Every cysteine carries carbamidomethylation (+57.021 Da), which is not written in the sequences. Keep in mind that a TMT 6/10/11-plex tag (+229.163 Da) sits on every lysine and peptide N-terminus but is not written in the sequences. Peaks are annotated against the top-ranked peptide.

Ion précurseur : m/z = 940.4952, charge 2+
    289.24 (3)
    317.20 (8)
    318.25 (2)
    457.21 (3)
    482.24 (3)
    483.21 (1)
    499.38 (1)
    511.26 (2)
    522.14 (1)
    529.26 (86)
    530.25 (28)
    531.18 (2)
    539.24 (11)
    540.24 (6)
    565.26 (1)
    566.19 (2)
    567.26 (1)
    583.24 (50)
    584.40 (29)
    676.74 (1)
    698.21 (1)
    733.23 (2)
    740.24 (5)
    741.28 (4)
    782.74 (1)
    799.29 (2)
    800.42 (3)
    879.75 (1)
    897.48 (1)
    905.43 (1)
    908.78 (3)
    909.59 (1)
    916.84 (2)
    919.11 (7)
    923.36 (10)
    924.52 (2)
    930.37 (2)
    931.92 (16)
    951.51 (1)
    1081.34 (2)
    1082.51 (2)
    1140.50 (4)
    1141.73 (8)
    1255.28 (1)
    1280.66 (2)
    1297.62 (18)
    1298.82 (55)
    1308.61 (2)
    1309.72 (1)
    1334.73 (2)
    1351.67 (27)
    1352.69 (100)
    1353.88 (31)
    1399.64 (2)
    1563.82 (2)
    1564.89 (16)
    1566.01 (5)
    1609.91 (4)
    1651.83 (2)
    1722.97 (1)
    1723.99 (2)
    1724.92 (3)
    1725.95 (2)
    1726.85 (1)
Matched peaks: [(289.24, "a1"), (317.20, "b1"), (482.24, "y4"), (511.26, "b3-H2O"), (529.26, "b3"), (530.25, "b3 M+1"), (583.24, "y5"), (740.24, "b5"), (1140.50, "y10"), (1297.62, "b10"), (1334.73, "y12-NH3"), (1351.67, "y12"), (1563.82, "y14")]
Peptide candidates:
1) SPDPNPIMTDTPIPR | 99%
PTMs: only the fixed ones
Chemical formula: C79[13C]4H135N20[15N]O26S
Monoisotopic mass: 1878.9712 Da
Matched intensity: 40%
Protein: Neogenin (NEO1, Q92859)
Protein positions: 1178-1192
Neutral mass: 1878.976 Da
Order not fixed by the main ion series: P2-D3, P4-N5, P6-D10, P12-R15

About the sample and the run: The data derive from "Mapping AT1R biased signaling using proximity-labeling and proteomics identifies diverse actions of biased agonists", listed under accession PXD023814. In terms of species, the sample is from Homo sapiens. Enzymatic digestion was performed using trypsin. Fragmented by CID. Fragments were measured at unit resolution, so match them within 0.5 m/z.